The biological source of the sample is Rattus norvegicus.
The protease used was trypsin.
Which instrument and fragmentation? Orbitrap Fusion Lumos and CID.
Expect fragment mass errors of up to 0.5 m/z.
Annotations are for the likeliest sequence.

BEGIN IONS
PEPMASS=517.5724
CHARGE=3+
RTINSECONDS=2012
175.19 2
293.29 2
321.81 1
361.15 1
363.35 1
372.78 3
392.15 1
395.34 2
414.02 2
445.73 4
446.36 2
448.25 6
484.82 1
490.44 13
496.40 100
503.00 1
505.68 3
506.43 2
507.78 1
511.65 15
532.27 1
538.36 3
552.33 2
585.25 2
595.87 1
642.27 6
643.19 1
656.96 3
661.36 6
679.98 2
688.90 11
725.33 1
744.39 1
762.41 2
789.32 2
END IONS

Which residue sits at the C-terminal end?
Arginine, symbol R.

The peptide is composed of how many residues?
Residue count: 12.

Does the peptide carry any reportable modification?
Yes. Modification list: a TMT 6/10/11-plex tag on the N-terminus and oxidation on M6.

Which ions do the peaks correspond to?
175.19 y1 +R
448.25 y4 +SAD
642.27 y6 +GH
789.32 y7 +M[+15.9949]
445.73 y8++ +T
661.36 b4
762.41 b5 +T
552.33 b8++ +M[+15.9949]GH
688.90 b11++ +SAD
511.65 p-H2O+++
643.19 y6 isotope

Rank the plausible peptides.
[+229.1629]-STNETM[+15.9949]GHSADR
Confidence in the match: almost certain
Runners-up: none